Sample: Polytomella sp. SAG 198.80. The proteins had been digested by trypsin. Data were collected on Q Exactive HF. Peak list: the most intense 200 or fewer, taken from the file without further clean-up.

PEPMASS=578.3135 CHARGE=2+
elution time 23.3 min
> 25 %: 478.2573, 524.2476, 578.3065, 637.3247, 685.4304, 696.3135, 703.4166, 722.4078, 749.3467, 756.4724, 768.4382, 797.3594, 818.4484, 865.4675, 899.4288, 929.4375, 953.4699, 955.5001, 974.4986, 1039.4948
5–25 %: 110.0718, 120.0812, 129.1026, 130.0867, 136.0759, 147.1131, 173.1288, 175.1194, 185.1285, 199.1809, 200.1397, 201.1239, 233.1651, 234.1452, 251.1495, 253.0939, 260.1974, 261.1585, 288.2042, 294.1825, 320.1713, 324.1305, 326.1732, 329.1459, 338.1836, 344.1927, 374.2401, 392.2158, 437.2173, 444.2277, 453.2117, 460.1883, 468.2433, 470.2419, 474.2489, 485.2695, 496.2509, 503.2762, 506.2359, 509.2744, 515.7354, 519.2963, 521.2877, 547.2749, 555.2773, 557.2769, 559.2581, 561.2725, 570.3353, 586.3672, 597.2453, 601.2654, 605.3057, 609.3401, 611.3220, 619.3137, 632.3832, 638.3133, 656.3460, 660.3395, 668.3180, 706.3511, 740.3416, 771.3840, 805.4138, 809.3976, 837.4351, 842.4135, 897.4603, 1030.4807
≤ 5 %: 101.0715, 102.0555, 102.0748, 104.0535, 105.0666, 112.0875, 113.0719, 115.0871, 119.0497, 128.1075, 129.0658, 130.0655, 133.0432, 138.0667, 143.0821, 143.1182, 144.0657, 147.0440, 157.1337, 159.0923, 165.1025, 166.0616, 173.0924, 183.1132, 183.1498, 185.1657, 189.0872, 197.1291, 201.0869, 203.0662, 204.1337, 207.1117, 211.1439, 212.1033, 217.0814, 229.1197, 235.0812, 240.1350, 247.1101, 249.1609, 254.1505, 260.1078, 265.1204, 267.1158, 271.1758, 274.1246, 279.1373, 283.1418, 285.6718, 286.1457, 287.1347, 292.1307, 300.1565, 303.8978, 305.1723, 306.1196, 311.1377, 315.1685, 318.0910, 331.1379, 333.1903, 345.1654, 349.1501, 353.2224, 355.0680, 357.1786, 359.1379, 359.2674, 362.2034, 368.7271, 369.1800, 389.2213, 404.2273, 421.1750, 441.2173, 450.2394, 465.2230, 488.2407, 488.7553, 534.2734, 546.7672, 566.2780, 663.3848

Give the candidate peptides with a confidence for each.
  SLHDALC(+57.02)VLK [0.99]

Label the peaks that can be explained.
110.0718 is imm(H); 129.1026 is y1-H2O; 130.0867 is y1-NH3; 133.0432 is imm(C(cam)); 147.1131 is y1; 173.1288 is a2; 183.1132 is b2-H2O; 201.1239 is b2; 260.1974 is y2; 300.1565 is internal DAL; 320.1713 is b3-H2O; 324.1305 is internal HDA; 338.1836 is b3; 359.2674 is y3; 437.2173 is internal LHDA; 444.2277 is internal ALC(+57.02)V; 453.2117 is b4; 460.1883 is internal DALC(+57.02); 478.2573 is y8++; 496.2509 is b9-H2O++; 506.2359 is b5-H2O; 519.2963 is y4; 524.2476 is b5; 609.3401 is a6; 619.3137 is b6-H2O; 632.3832 is y5; 637.3247 is b6; 703.4166 is y6; 797.3594 is b7; 818.4484 is y7; 955.5001 is y8

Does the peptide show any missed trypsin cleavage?
There are none.

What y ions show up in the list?
y1, y2, y3, y4, y5, y6, y7 and y8.